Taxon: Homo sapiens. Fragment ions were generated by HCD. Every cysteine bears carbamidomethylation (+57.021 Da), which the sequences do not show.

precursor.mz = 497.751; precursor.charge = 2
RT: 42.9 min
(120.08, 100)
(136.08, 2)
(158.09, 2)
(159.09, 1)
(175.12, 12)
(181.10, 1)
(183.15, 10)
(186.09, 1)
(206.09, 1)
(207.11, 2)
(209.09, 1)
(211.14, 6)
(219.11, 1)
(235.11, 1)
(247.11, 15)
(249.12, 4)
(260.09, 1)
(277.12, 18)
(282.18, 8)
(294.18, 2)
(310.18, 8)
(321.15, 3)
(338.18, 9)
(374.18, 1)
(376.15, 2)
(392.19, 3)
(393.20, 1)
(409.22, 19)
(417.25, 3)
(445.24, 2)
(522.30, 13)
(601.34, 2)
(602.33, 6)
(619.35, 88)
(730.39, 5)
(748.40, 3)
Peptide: [+42.0106]-GFEPLAYR
Confidence: 99%
Formula: C47H67N11O13; Monoisotopic mass: 993.4920 Da; Protein: 4-hydroxyphenylpyruvate dioxygenase (HPD, P32754); Species: Homo sapiens; Neutral mass: 993.487 Da
Peak annotations: [(120.08, "imm. F"), (136.08, "imm. Y"), (158.09, "y1-17"), (175.12, "y1"), (183.15, "PL-28 internal"), (207.11, "AY-28 internal"), (211.14, "PL internal"), (219.11, "a2"), (235.11, "AY internal"), (247.11, "b2"), (249.12, "FE-28 internal"), (277.12, "FE internal"), (282.18, "PLA internal"), (310.18, "y5(2+)"), (321.15, "y2-17"), (338.18, "y2"), (376.15, "b3"), (392.19, "y3-17"), (409.22, "y3"), (445.24, "PLAY internal"), (522.30, "y4"), (602.33, "y5-17"), (619.35, "y5"), (730.39, "y6-18"), (748.40, "y6")]